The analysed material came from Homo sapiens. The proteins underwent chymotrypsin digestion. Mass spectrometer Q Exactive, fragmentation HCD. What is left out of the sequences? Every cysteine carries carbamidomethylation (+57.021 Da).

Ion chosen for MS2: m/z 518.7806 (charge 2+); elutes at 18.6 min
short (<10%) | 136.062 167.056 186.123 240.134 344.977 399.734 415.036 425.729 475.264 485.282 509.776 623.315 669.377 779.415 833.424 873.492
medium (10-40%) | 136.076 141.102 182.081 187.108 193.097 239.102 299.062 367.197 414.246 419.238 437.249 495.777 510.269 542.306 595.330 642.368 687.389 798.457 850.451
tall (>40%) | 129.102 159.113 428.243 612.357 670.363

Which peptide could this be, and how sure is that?
* SVARAGQKGY (near certain)

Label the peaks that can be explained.
y1 +Y at 182.08; y2 +G at 239.10; y3 +K at 367.20; y6 +AGQ at 623.32; y7 +R at 779.42; y8 +A at 850.45; y8 2+ at 425.73; y9 2+ +V at 475.26; b2 +SV at 187.11; b4 +AR at 414.25; b5 +A at 485.28; b6 +G at 542.31; b7 +Q at 670.36; b8 +K at 798.46; b8 2+ at 399.73; b9 2+ +G at 428.24; y8-NH3 at 833.42; b3-H2O at 240.13; b9-H2O 2+ at 419.24; a2 at 159.11; a7 at 642.37; precursor-H2O 2+ at 509.78; precursor-NH3 2+ at 510.27; int. KG at 186.12; imm. Y at 136.08

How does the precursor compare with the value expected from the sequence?
Computed m/z 518.7803, giving +0.5 ppm error.

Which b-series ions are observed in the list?
b2, b4, b5, b6, b7, b8 and b9.

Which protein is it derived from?
Large ribosomal subunit protein uL3 (RPL3, P39023), residues 265 to 274.